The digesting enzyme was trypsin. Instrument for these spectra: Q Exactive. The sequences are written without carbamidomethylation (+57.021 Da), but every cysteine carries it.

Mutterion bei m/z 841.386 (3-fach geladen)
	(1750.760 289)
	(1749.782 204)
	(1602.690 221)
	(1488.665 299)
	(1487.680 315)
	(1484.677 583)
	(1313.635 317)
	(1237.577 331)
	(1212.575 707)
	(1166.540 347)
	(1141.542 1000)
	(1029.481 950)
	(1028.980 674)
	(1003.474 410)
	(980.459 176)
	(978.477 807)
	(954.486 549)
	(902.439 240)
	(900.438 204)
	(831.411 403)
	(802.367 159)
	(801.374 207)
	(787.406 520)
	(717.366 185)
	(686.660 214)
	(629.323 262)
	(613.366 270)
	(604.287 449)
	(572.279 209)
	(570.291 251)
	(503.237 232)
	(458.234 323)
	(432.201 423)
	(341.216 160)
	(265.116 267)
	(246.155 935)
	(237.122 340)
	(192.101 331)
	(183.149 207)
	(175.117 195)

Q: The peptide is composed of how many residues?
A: It contains 22 residues.

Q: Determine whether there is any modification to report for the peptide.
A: No.

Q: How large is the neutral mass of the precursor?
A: 2521.136 Da, the result of (m/z minus 1.00728) times 3.

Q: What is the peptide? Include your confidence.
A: {"YTNSPPIFDSYAYTDSKNPDAR": "99%"}

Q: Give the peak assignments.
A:
y1: 175.117
a2: 237.122
y2: 246.155
b2: 265.116
y4: 458.234
internal-PPIFD: 570.291
y5: 572.279
y7: 787.406
y8: 902.439
y17 2+: 980.459
y9: 1003.474
y18 2+: 1028.980
y18 2+ isotope: 1029.481
y10: 1166.540
y11: 1237.577
y13: 1487.680
y14: 1602.690
y15: 1749.782
Likely also present: VVGNTAYFNITAPCR (2+), giving y3 432.201, y4 503.237, y5 604.287, y6 717.366, y7 831.411, y8 978.477, y9 1141.542, y10 1212.575, y11 1313.635